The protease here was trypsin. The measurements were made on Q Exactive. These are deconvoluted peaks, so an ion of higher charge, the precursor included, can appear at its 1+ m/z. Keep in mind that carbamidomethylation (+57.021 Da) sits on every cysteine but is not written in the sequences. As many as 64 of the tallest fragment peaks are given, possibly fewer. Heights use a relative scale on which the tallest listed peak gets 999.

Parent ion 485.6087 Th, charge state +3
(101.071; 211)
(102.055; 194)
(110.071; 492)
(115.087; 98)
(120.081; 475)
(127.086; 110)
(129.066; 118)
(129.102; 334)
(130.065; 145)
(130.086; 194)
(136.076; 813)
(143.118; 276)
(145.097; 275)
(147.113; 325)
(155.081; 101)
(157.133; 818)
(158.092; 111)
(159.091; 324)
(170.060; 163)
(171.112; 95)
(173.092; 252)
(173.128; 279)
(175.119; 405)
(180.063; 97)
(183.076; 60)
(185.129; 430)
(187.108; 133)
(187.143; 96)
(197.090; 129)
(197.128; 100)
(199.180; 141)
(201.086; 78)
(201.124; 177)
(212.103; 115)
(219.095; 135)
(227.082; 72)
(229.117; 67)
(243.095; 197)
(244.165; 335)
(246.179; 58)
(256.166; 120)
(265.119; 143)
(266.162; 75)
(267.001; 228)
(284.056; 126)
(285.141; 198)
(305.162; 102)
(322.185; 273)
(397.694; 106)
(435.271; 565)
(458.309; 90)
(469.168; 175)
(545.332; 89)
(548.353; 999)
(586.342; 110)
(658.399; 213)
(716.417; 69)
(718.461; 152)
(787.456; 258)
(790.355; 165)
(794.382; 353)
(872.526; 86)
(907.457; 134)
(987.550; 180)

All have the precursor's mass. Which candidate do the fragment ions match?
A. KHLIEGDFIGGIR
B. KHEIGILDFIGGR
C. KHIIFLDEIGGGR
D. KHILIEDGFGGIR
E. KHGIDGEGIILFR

Candidate E.

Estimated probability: 99%
Interpreted peaks: 102.06: imm(E) | 110.07: imm(H) | 120.08: imm(F) | 158.09: y1-NH3 | 175.12: y1 | 266.16: b2 | 305.16: y2-NH3 | 322.19: y2 | 397.69: b8(2+) | 435.27: y3 | 548.35: y4 | 718.46: y6 | 794.38: b8 | 907.46: b9